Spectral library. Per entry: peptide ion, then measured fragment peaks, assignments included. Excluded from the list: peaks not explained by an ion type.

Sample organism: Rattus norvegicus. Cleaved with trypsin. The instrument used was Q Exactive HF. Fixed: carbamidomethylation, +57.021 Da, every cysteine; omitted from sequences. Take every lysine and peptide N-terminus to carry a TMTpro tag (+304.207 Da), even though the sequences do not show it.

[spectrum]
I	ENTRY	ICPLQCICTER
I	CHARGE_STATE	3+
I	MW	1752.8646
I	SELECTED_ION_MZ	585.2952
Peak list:
158.093|1 "y1-NH3";175.119|11 "y1";183.149|15 "PL-CO internal";211.144|2 "PL internal"
246.127|6 "CI-CO internal";274.122|3 "CI internal";287.135|1 "y2-NH3";289.097|2 "QC internal"
304.162|2 "y2";305.215|4 "tag ion";371.174|1 "CPL internal";388.183|1 "y3-NH3"
390.304|7 "a1";402.181|2 "LQC internal";405.209|6 "y3";418.299|47 "b1"
434.153|1 "CIC internal";548.213|4 "y4-NH3";550.334|8 "a2";565.240|21 "y4"
578.329|100 "b2";675.381|1 "b3";678.324|17 "y5";760.471|7 "a4"
788.466|13 "b4";821.327|2 "y6-NH3";838.354|46 "y6";916.524|3 "b5"
948.402|10 "y7-H2O";949.387|20 "y7-NH3";966.413|49 "y7";1076.555|2 "b6"
1079.498|5 "y8";1159.524|1 "y9-NH3";1176.551|4 "y9"
ID confidence: secure